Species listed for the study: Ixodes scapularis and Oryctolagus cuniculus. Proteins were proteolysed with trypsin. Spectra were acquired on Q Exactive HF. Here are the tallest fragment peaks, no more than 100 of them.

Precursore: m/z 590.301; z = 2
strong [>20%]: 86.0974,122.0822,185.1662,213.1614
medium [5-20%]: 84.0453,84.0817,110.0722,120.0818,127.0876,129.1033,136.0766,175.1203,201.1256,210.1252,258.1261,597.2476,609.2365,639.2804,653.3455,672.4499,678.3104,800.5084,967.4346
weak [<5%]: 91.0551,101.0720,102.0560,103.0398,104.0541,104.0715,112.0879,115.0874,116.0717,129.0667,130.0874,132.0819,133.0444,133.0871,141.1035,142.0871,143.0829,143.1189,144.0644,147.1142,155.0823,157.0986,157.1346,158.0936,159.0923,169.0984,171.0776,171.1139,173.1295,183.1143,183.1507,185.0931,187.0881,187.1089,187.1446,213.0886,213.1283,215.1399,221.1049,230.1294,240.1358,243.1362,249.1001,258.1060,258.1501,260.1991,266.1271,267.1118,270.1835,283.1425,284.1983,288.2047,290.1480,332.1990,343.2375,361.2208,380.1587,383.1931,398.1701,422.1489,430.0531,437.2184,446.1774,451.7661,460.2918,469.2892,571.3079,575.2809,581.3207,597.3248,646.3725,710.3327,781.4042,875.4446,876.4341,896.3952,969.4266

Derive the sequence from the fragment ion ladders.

Precursor (2+) at m/z 590.301: neutral mass 1178.587 Da.

y ions: C-terminus first, starting mass water plus a proton (19.018):
y1 175.1203: +156.1025 = R
y2 290.1480: +115.0277 = D
y3 437.2184: +147.0704 = F
y4 597.2476: +160.0292 = C(+57.02)
y5 710.3327: +113.0851 = L/I
y? 896.3952: +186.0625 = a gap that fits W, or A + D, or E + G (order open)
y? 967.4346: +71.0394 = A
MH+ - last y ion: 212.16 = a gap that fits L/I + V (order open)

From the N-terminus, the b series, with one proton (1.007) as its origin:
b2 213.1614: +212.1541 = a gap that fits L/I + V (order open)
b3 284.1983: +71.0369 = A

Sequence with mass gaps: {212.1541}A{186.0625}LC[+57.0215]FDR. Mass does not tell L from I, so L stands for either.

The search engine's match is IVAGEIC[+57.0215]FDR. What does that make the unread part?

IV weighs 212.152, for the gap of 212.1541.
GE weighs 186.064, for the gap of 186.0625.
Total: 1178.575 Da calculated, 1178.587 Da from the precursor.

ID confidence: confident
Assigned peaks: 84.0453 is immonium E-H2O, 86.0974 is immonium L/I, 101.0720 is internal AG-CO, 102.0560 is immonium E, 112.0879 is immonium R-NH3, 120.0818 is immonium F, 129.0667 is internal AG, 133.0444 is immonium C(cam), 143.1189 is internal VA-CO, 158.0936 is y1-NH3, 171.1139 is internal VA, 175.1203 is y1, 185.1662 is a2, 213.1614 is b2, 215.1399 is internal EI-CO, 243.1362 is internal EI, 284.1983 is b3, 290.1480 is y2, 437.2184 is y3, 597.2476 is y4, 710.3327 is y5, 896.3952 is y7, 967.4346 is y8